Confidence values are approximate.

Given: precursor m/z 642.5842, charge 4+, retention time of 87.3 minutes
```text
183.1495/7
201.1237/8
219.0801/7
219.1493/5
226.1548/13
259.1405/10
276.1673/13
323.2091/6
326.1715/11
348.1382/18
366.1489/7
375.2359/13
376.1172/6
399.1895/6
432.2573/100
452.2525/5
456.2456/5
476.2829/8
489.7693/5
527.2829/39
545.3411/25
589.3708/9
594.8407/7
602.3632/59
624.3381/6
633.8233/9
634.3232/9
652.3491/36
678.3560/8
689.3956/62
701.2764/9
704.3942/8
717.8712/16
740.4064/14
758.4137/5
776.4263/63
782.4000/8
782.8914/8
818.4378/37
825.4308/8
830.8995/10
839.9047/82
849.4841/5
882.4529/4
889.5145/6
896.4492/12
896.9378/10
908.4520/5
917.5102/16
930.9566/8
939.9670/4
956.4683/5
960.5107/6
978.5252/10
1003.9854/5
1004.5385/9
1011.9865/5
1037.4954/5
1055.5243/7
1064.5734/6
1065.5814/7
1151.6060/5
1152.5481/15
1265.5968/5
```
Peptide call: KPTEAPPKEPLDMEDLSSGLGVTR, probability 99%
Formula: C110H183N29O39S
Intensity explained: 71%
Cleavages seen: 18 of 23
Precursor neutral mass: 2566.308 Da
Fragment ions:
ion	m/z
y2	276.1673
y3	375.2359
y4	432.2573
y5	545.3411
y6	602.3632
y7	689.3956
y8	776.4263
y9	889.5145
y10	1004.5385
b2	226.1548
b4	456.2456
b5	527.2829
b6	624.3381
b8	849.4841
b9	978.5252
b9(2+)	489.7693
b11(2+)	594.8407
b12(2+)	652.3491
b13(2+)	717.8712
b15(2+)	839.9047
b16(2+)	896.4492
b17(2+)	939.9670
b19(2+)	1011.9865
y2-NH3	259.1405
y8-H2O	758.4137
b9-H2O	960.5107
b15-H2O(2+)	830.8995
b17-H2O(2+)	930.9566
int(LS)	201.1237
int(PPK)	323.2091
int(PLD)	326.1715
int(DME)	376.1172
int(PTEA)	399.1895
int(PPKE)	452.2525

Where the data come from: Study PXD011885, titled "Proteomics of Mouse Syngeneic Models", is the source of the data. Sampled organism(s): Mus musculus. The digestion used trypsin. The spectra come from Q Exactive, and fragmentation was by HCD.